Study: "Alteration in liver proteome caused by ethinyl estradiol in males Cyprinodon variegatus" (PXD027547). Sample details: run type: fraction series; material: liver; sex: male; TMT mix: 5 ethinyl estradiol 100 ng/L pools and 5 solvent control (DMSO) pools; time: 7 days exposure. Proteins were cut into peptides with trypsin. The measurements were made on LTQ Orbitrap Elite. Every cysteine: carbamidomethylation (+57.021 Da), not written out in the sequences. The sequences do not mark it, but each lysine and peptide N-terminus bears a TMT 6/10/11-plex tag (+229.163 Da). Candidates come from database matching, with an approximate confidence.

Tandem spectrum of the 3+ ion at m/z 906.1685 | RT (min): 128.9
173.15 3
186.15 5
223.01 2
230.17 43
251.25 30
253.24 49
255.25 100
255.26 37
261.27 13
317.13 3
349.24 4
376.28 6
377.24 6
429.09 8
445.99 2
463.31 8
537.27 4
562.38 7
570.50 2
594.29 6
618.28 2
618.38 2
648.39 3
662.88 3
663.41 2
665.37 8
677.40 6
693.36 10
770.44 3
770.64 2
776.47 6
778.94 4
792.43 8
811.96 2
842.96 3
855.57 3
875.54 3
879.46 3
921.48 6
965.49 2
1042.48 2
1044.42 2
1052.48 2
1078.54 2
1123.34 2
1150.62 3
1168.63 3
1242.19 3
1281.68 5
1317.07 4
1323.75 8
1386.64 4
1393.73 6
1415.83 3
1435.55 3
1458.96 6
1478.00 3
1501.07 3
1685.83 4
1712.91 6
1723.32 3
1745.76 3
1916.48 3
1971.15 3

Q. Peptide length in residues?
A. 18 residues in total.

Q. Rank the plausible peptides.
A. {"FCGVVSSKPYEEVVDVSK": "very high"}

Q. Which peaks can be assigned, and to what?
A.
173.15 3 unassigned
186.15 5 unassigned
223.01 2 unassigned
230.17 43 whole tag
251.25 30 unassigned
253.24 49 unassigned
255.25 100 unassigned
255.26 37 unassigned
261.27 13 unassigned
317.13 3 int(CGV)
349.24 4 a1
376.28 6 y1
377.24 6 b1
429.09 8 unassigned
445.99 2 unassigned
463.31 8 y2
537.27 4 b2
562.38 7 y3
570.50 2 unassigned
594.29 6 b3
618.28 2 int(PYEEV)
618.38 2 int(KPY)
648.39 3 unassigned
662.88 3 unassigned
663.41 2 unassigned
665.37 8 a4
677.40 6 y4
693.36 10 b4
770.44 3 unassigned
770.64 2 unassigned
776.47 6 y5
778.94 4 unassigned
792.43 8 b5
811.96 2 unassigned
842.96 3 unassigned
855.57 3 unassigned
875.54 3 y6
879.46 3 b6
921.48 6 b12²⁺
965.49 2 unassigned
1042.48 2 unassigned
1044.42 2 unassigned
1052.48 2 unassigned
1078.54 2 unassigned
1123.34 2 unassigned
1150.62 3 unassigned
1168.63 3 unassigned
1242.19 3 unassigned
1281.68 5 unassigned
1317.07 4 unassigned
1323.75 8 b8
1386.64 4 unassigned
1393.73 6 unassigned
1415.83 3 unassigned
1435.55 3 unassigned
1458.96 6 unassigned
1478.00 3 unassigned
1501.07 3 unassigned
1685.83 4 unassigned
1712.91 6 b11
1723.32 3 unassigned
1745.76 3 unassigned
1916.48 3 unassigned
1971.15 3 unassigned